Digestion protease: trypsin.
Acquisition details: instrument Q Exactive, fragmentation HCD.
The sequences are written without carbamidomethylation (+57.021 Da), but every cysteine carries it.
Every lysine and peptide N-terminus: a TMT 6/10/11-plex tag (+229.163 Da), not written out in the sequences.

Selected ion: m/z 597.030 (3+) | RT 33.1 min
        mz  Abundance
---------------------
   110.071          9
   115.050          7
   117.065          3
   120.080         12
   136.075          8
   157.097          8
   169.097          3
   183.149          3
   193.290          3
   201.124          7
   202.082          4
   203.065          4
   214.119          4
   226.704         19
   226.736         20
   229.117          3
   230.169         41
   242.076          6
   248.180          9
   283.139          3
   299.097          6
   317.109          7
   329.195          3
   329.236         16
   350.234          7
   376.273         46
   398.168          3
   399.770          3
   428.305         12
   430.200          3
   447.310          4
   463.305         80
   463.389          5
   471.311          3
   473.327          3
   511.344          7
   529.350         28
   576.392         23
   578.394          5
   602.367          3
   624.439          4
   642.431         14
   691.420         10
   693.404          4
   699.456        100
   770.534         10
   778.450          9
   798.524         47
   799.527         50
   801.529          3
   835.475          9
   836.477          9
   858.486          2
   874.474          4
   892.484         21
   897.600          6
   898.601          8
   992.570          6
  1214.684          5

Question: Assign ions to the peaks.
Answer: 376.273 (y1); 463.305 (y2); 576.392 (y3); 691.420 (y4); 778.450 (y5); 835.475 (y6); 892.484 (y7); 329.236 (b1); 428.305 (b2); 529.350 (b3); 642.431 (b4); 699.456 (b5); 798.524 (b6); 897.600 (b7); 874.474 (y7-H2O); 511.344 (b3-H2O); 624.439 (b4-H2O); 770.534 (a6); 115.050 (int. GG); 157.097 (int. GV); 201.124 (int. VT); 202.082 (int. GGS); 203.065 (int. SD); 214.119 (int. VGG); 229.117 (int. DL); 317.109 (int. GGSD); 230.169 (whole tag); 836.477 (y6 13C)

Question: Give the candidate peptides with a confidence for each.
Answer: VVTIGVVGGSDLSK (0.99)

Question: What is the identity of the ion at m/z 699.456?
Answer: Ion: b5. m/z: 699.456. Corresponds to the first 5 residues (VVTIG), charge 1+.

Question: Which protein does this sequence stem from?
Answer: Phosphomannomutase (PMM, O80840), residues 39 to 52; the same sequence is also encoded elsewhere (other genes: 1).